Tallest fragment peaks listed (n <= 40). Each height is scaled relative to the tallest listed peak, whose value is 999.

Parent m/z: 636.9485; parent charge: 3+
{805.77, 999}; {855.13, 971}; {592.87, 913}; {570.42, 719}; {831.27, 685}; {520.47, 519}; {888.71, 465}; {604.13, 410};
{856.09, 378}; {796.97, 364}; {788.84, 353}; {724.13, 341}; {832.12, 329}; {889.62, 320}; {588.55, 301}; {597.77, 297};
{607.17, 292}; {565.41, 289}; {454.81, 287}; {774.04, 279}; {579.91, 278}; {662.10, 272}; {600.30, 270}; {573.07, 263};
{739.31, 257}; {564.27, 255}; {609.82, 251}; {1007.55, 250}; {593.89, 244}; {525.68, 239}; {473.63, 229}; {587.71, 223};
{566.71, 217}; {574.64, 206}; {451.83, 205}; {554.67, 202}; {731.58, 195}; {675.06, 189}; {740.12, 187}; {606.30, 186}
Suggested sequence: SLVHQAEHADRSDVDDD (99%)
Mods: none
Precursor mass error: -0.5 ppm
Explained intensity: 43%
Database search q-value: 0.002
Marked peaks: {"805.77": "y14++", "855.13": "y15++", "592.87": "b16+++", "570.42": "y15+++", "831.27": "b15++", "888.71": "b16++", "724.13": "b13++", "565.41": "b5", "573.07": "y10++", "1007.55": "y9", "451.83": "b8++"}

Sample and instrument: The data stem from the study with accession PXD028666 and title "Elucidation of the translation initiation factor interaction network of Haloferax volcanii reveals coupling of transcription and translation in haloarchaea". Biological source: Haloferax volcanii. Experimental condition: material: cytoplasmic extract, nickel affinity eluate; extract: His6-tag co-affinity isolation, tryptic digest. The sample was digested using trypsin. Tandem mass spectra were obtained on LTQ Orbitrap Velos by means of CID fragmentation. Fragments were measured at unit resolution, so match them within 0.5 m/z.